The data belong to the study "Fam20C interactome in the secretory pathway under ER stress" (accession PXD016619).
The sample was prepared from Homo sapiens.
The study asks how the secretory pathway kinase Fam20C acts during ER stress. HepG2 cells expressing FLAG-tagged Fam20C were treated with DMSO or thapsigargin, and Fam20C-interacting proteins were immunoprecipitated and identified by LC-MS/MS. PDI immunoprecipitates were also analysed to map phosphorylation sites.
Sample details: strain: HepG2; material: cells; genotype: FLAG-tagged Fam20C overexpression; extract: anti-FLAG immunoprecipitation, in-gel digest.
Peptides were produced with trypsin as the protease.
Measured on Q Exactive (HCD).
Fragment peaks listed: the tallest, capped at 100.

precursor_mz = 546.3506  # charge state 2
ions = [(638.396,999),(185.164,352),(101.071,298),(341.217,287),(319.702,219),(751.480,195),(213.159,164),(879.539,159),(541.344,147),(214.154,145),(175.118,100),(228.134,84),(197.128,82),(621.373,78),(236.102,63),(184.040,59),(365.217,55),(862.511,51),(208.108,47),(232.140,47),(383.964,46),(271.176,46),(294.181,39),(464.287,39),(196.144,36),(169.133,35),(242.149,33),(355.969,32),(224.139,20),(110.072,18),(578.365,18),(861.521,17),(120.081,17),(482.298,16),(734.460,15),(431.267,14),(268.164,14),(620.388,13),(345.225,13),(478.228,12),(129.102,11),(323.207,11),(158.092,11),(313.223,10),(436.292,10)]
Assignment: LVQLPPVAVR (confident)
Formula: C51H90N14O12
Mass error: +0.4 ppm
Matched intensity: 88%
Backbone bonds with an ion: 6 of 9
Neutral mass: 1090.687 Da
Fragment annotation: y(1) at 175.12 | y(3) at 345.23 | y(5) at 541.34 | y(5)++ at 271.18 | y(6) at 638.40 | y(6)++ at 319.70 | y(7) at 751.48 | y(8) at 879.54 | b(2) at 213.16 | b(3) at 341.22 | y(1)-NH3 at 158.09 | y(6)-NH3 at 621.37 | y(7)-NH3 at 734.46 | y(8)-NH3 at 862.51 | b(3)-H2O at 323.21 | b(4)-H2O at 436.29 | a(2) at 185.16 | a(3) at 313.22 | int. PV-CO at 169.13 | int. PV at 197.13 | int. QL-CO at 214.15 | int. VQ at 228.13 | int. QL at 242.15 | int. PVA at 268.16 | int. PPV at 294.18 | int. PPVA at 365.22 | int. PPVAV at 464.29 | immonium Q at 101.07